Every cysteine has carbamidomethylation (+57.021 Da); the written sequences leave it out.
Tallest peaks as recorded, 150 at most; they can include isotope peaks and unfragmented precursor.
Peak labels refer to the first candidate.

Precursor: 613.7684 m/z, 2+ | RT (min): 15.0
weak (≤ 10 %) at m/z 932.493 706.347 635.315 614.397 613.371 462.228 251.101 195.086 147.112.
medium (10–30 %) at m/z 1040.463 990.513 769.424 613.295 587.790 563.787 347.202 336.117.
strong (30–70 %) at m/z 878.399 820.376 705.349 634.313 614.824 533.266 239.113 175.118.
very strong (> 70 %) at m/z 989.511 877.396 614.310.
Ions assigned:
877.396  y9
705.349  y7
634.313  y6
820.376  y8
175.118  y1
533.266  y5
878.399  y9 13C
336.117  int(DYG)
1040.463  y10
347.202  y3
706.347  y7 13C
635.315  y6 13C
462.228  y4
Plausible peptides:
  ADYGDATADATR - 99%
Formula: C49H75N15O22
Precursor error: +0.9 ppm
Matched intensity: 53%
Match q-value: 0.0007
Order not shown by the fragments: A1-D2, A10-T11

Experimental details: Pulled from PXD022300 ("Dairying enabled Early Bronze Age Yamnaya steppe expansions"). Experimental condition: organism: Homo sapiens; material: dental calculus (ancient). Digestion protease: trypsin. Instrument of acquisition: Q Exactive HF.